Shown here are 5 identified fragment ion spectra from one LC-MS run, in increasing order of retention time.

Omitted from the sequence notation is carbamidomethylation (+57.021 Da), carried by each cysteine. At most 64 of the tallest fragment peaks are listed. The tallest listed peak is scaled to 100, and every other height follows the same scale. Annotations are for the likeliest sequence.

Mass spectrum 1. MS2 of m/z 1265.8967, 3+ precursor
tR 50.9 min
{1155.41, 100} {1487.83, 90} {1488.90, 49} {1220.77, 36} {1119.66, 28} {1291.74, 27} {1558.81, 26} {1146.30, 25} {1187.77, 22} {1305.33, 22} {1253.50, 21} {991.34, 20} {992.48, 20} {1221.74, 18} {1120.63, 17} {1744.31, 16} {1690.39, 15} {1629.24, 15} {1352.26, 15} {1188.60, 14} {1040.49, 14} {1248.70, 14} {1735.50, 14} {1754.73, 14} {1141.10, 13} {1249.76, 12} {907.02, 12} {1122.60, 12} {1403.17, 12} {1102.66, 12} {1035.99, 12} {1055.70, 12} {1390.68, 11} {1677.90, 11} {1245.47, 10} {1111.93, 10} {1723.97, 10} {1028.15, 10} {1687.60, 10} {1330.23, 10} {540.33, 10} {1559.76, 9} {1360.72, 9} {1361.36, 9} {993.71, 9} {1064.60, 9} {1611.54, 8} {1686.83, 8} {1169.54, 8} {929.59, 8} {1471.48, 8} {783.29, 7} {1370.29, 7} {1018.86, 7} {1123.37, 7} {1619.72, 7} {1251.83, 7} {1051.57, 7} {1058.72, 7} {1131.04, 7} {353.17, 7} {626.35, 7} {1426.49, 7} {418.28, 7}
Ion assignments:
ion	m/z
b_22++	1155.41
y_13	1487.83
y_13 M+1	1488.90
y_10	1220.77
y_9	1119.66
y_11	1291.74
y_14	1558.81
b_22-H2O++	1146.30
b_11	1187.77
y_24++	1305.33
b_24++	1253.50
b_19++ or y_8	991.34
y_10 M+1	1221.74
y_9 M+1	1120.63
y_30++	1629.24
b_11 M+1	1188.60
b_10-H2O	1040.49
b_33++	1754.73
b_17++	907.02
b_27++	1403.17
y_9-NH3	1102.66
b_20++	1055.70
y_12	1390.68
b_16-H2O	1723.97
y_19++	1028.15
b_26-H2O++	1330.23
b_5	540.33
y_14 M+1	1559.76
b_11-H2O	1169.54
b_9	929.59
b_8-H2O	783.29
b_10	1058.72
y_3	418.28
Peptide candidates: {"GHDDDSSSKEEPAKEEAPAEQAPVATQTEEVDENR": 0.90}
Bonds covered: 16 of 34

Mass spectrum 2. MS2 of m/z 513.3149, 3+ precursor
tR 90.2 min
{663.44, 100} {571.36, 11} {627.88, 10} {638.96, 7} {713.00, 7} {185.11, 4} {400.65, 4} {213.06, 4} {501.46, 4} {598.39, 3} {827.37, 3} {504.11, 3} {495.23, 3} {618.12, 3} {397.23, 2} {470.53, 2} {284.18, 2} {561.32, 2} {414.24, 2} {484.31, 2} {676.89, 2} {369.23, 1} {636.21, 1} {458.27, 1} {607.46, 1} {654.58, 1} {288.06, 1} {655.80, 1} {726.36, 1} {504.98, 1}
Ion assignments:
ion	m/z
y_12++	663.44
y_5 or y_10++	571.36
y_11++	627.88
y_13++	713.00
a_2	185.11
y_7++	400.65
b_2	213.06
b_4	397.23
Peptide candidates: {"IVAILLDTKGPEIR": 0.99}
Bonds covered: 5 of 13

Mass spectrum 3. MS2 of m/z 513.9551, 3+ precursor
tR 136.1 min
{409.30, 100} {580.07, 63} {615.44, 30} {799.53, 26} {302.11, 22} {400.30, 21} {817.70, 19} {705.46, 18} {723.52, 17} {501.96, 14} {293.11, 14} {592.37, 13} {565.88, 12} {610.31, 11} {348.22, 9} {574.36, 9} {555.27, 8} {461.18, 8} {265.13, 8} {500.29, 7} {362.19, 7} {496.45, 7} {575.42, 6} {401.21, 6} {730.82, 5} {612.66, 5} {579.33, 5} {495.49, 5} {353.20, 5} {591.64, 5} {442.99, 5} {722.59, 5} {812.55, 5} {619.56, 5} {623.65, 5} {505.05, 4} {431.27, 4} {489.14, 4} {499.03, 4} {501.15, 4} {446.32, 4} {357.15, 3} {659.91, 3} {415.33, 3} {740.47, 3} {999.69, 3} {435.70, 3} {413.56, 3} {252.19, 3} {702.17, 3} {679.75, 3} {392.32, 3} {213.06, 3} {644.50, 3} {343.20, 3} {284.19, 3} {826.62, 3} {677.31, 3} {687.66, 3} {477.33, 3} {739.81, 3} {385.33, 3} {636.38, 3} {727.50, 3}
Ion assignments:
ion	m/z
y_7++	409.30
y_7-H2O	799.53
y_7-H2O++	400.30
y_7	817.70
b_6-H2O	705.46
b_6	723.52
b_2	293.11
b_5-H2O	592.37
b_5	610.31
b_10++	574.36
a_2	265.13
y_5	619.56
b_3	392.32
Peptide candidates: {"YEVMSIPTLIVFK": 0.90}
Bonds covered: 6 of 12

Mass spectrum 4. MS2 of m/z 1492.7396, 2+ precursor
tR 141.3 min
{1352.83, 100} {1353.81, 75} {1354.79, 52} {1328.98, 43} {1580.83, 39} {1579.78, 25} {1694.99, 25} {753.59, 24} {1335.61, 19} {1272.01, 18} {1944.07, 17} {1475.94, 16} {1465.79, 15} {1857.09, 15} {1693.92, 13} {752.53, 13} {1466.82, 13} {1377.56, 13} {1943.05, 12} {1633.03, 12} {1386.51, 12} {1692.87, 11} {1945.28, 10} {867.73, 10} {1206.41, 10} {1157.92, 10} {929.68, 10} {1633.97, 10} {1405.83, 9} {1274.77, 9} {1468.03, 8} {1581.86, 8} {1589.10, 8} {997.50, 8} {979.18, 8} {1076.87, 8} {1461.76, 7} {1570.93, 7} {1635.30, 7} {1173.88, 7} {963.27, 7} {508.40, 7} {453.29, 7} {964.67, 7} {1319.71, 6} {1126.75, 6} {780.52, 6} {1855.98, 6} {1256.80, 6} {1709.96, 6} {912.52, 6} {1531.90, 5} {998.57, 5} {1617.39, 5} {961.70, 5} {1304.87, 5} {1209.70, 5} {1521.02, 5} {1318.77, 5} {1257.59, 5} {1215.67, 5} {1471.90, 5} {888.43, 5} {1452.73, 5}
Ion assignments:
ion	m/z
y_11	1352.83
y_11 M+1	1353.81
y_13	1579.78
y_11-NH3	1335.61
y_22++	1272.01
y_16 M+1	1944.07
y_12	1465.79
y_14 M+1	1693.92
y_6	752.53
y_12 M+1	1466.82
y_16	1943.05
b_15	1633.03
y_14	1692.87
b_9	929.68
b_15 M+1	1633.97
b_13	1405.83
b_12-H2O	1274.77
y_8	997.50
y_16-H2O++	963.27
y_4	508.40
y_9	1126.75
y_15	1855.98
b_9-NH3	912.52
y_8 M+1	998.57
Peptide candidates: {"TLDIGGDKELSYLNLPEEMNPFLGYR": 0.90}
Bonds covered: 12 of 25

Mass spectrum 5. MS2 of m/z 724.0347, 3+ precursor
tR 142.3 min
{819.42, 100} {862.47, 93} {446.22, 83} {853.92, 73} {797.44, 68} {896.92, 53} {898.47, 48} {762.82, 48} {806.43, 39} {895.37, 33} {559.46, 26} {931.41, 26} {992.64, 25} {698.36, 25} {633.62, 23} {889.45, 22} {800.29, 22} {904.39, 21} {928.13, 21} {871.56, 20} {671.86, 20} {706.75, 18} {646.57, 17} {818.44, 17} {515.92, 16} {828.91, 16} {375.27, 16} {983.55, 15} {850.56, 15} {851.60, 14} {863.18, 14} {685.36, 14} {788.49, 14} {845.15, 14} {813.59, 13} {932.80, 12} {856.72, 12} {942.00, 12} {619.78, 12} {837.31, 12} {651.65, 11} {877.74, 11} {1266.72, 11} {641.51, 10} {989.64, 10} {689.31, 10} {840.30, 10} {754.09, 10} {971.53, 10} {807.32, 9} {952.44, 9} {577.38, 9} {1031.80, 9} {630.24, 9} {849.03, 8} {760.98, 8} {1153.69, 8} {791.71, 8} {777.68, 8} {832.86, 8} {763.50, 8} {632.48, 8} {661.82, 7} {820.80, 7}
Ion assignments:
ion	m/z
y_4	446.22
b_15-H2O++	853.92
b_14-H2O++	797.44
b_16++	898.47
b_13++	762.82
b_14++	806.43
y_5	559.46
y_17++	992.64
y_8	904.39
y_16++	928.13
y_15++	871.56
y_12++	706.75
y_6	646.57
y_3	375.27
b_15++	863.18
b_17++	942.00
b_11	1266.72
b_18-H2O++	989.64
b_10++	577.38
b_10	1153.69
Peptide candidates: {"SVEIESIEHELEESIASLR": 0.99}
Bonds covered: 11 of 18

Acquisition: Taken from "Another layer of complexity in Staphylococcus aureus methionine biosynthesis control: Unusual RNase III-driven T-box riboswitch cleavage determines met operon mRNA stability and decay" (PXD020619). In terms of species, the sample is from Staphylococcus aureus subsp. aureus str. Newman. Peptides were produced with trypsin as the protease. Fragmentation mode: CID. Fragment masses are of low resolution, good to about 0.5 m/z.